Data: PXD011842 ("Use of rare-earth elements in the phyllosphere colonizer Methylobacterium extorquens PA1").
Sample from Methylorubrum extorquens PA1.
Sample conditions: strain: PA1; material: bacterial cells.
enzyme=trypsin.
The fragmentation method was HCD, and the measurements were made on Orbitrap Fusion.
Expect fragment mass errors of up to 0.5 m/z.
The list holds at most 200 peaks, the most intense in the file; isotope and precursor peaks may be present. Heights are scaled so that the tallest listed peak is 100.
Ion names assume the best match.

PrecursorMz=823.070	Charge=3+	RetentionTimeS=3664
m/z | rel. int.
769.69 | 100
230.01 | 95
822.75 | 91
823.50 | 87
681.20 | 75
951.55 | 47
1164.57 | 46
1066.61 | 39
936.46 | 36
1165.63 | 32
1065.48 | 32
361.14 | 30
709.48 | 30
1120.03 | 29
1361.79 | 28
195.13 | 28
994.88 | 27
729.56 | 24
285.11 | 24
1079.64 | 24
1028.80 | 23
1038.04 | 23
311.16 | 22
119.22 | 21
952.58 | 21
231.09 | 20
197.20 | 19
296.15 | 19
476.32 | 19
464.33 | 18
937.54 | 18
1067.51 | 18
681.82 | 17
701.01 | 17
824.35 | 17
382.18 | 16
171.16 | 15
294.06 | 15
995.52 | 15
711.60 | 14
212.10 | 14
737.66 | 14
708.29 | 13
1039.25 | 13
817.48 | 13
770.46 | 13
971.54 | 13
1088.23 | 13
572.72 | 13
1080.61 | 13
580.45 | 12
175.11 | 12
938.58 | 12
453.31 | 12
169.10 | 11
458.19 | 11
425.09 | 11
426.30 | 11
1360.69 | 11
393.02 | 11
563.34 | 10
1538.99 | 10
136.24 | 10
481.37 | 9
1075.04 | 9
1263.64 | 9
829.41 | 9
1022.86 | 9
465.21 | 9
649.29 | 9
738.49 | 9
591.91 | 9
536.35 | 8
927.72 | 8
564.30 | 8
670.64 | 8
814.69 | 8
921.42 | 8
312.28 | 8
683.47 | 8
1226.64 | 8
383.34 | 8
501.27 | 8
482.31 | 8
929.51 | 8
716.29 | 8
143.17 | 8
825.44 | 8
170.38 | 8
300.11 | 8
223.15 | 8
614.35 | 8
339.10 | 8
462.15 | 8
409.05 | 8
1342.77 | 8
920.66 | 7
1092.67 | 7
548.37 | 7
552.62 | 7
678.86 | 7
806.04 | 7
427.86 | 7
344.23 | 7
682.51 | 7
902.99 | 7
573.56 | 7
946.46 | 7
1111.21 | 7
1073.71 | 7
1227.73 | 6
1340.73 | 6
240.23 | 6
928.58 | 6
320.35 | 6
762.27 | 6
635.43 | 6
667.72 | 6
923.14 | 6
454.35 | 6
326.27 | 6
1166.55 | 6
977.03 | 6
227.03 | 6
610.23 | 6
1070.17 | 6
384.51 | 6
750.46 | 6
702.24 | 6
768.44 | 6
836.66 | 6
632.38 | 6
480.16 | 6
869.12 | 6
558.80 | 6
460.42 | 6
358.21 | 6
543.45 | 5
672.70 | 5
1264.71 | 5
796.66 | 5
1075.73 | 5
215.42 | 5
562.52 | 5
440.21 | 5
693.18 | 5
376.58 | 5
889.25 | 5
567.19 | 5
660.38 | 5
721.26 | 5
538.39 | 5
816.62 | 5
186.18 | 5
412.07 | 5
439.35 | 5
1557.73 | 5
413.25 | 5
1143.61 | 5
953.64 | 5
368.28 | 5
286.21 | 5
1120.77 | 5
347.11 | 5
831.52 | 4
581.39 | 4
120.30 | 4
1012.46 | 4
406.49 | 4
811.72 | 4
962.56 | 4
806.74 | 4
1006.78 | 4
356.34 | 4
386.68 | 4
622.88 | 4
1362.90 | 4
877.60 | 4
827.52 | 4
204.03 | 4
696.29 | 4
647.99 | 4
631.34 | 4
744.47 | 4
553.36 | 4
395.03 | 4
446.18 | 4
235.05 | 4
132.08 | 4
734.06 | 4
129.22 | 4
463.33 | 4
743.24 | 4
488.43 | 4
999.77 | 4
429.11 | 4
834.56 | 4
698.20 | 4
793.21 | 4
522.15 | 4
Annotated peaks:
* 175.11 = y1
* 361.14 = y3
* 951.55 = y9
* 476.32 = y9^2
* 1079.64 = y11
* 1226.64 = y12
* 670.64 = y13^2
* 769.69 = y15^2
* 921.42 = y18^2
* 1038.04 = y20^2
* 1120.03 = y21^2
* 230.01 = b2
* 393.02 = b3
* 480.16 = b4
* 212.10 = b2-18
* 995.52 = b19-18^2
* 136.24 = immonium Y
* 952.58 = y9 13C
* 1080.61 = y11 13C
* 1227.73 = y12 13C
Call: TQYSFSTDPTLM(+15.99)GAPSGHLVSVR - firm
Bond coverage: 11 of 22
Species: Methylorubrum extorquens
Measured neutral mass: 2466.188 Da
Order not shown by the fragments: T1-Q2, S6-D8, P9-T10, G13-A14, P15-V20, S21-V22